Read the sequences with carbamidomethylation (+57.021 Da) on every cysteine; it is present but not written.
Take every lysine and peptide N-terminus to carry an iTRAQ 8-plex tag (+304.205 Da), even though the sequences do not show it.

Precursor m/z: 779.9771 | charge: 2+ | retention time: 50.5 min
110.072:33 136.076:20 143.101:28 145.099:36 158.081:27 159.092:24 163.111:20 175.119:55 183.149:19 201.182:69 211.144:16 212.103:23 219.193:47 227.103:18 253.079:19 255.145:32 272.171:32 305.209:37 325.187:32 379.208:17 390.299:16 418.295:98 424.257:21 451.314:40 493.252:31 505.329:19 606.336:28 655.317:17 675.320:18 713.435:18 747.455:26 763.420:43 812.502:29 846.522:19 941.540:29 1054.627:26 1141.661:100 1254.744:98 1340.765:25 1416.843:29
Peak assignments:
175.119	y1
255.145	y2-NH3
272.171	y2
325.187	int(LNP)
390.299	a1
418.295	b1
505.329	b2
713.435	y6
747.455	b4
812.502	y7
846.522	b5
941.540	y8
1054.627	y9
1141.661	y10
Best match: LSLEVITLNPR
Match probability: 99%
Mods: only the fixed ones
Calculated monoisotopic mass: 1557.9397 Da
Share of listed intensity explained: 40%
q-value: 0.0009
Protein: Flotillin-2 (C7M84_004155, A0A159YJS1)
Residues the ladder does not order: I6-N9

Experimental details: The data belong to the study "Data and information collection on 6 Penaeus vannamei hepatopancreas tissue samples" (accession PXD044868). Sample source (organism): Penaeus vannamei. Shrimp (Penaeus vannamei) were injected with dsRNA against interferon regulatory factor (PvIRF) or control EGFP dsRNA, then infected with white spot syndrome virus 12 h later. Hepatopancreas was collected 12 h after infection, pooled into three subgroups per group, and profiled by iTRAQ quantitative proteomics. Experimental condition: material: hepatopancreas; treatment: white spot syndrome virus infection; time: 12 h post infection. Proteins were digested with trypsin. Tandem mass spectra were obtained on Q Exactive HF.